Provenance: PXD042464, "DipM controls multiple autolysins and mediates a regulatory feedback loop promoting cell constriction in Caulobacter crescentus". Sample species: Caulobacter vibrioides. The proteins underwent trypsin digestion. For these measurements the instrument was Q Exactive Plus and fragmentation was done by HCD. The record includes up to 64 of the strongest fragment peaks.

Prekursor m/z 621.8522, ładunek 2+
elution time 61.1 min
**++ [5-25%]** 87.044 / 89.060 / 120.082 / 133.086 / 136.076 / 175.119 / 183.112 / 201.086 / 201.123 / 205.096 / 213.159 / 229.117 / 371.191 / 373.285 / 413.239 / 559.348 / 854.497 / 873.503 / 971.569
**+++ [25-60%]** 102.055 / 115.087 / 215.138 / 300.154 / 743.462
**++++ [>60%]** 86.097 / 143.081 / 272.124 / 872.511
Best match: AAEVEALADLLK
Conf.: 0.99
Modified residues: none
Formula: C55H95N13O19
Calculated mass: 1241.6867 Da
Error: +2.5 ppm
Matched intensity: 80%
Species: Caulobacter vibrioides
Residues whose order the peaks leave open: A6-L7, A8-D9, L10-K12
Annotation: 86.097 immonium L/I; 102.055 immonium E; 115.087 a2; 143.081 b2; 201.086 internal AE; 201.123 internal EV-CO; 229.117 internal EV; 272.124 b3; 300.154 internal AEV; 371.191 b4; 373.285 y3; 413.239 internal VEAL; 559.348 y5; 743.462 y7; 854.497 y8-H2O; 872.511 y8; 971.569 y9